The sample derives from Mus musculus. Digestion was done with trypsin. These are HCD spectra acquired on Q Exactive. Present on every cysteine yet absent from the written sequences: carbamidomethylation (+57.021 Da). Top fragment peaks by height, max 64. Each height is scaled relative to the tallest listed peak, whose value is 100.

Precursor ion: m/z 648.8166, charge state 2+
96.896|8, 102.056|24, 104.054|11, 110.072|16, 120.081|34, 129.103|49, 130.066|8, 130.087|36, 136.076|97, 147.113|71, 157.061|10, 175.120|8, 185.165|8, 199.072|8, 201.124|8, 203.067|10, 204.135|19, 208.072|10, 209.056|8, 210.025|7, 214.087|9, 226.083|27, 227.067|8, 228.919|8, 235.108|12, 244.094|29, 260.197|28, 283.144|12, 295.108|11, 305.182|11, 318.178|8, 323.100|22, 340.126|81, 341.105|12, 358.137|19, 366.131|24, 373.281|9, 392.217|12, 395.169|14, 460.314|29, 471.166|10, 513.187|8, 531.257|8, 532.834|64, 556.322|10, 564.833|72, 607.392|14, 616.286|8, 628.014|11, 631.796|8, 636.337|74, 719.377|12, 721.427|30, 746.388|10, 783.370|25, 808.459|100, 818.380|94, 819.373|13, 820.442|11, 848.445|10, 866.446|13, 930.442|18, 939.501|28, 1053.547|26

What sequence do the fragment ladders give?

The 2+ precursor ion, m/z 648.8166, has neutral mass 1295.619 Da.

y-ion ladder, read starting at the C-terminus, from H2O plus a proton (19.018):
y1 147.113: +128.095 = K
y2 260.197: +113.084 = L/I
y3 373.281: +113.084 = L/I
y4 460.314: +87.033 = S
y6 721.427: +261.113 = possibly F + N (order not shown)
y7 808.459: +87.032 = S
y8 939.501: +131.042 = M
y9 1053.547: +114.046 = N
The whole peptide (MH+) lies 243.08 above the last y ion, matching possibly D + Q, or E + N (order not shown)

b ladder from the N-terminus, baseline proton = 1.007:
b2 244.094: +243.087 = possibly D + Q, or E + N, or G + W (order not shown)
b3 358.137: +114.043 = N

Partial sequence: [243.087 Da]NMS[261.113 Da]SLLK. Leu and Ile weigh the same, so both are written L.

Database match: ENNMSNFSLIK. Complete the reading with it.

EN accounts for the 243.087 gap (calc. 243.086).
NF accounts for the 261.113 gap (calc. 261.111).
The whole peptide comes to 1295.618 Da, against 1295.619 measured.

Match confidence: 99%
Peaks accounted for: 147.11 is y1, 260.20 is y2, 373.28 is y3, 460.31 is y4, 721.43 is y6, 808.46 is y7, 939.50 is y8, 1053.55 is y9, 244.09 is b2, 358.14 is b3, 129.10 is y1-H2O, 130.09 is y1-NH3, 226.08 is b2-H2O, 227.07 is b2-NH3, 340.13 is b3-H2O, 471.17 is b4-H2O, 102.06 is a1, 201.12 is internal SL, 235.11 is internal FS, 104.05 is imm(M), 120.08 is imm(F)
Probable second peptide in the scan: SDYFM[Oxidation]PFSTGK, 2+, precursor 648.28. Ions: 203.07 is b2, 204.14 is y2, 305.18 is y3, 366.13 is b3, 392.22 is y4, 636.34 is y6, 783.37 is y7, 930.44 is y8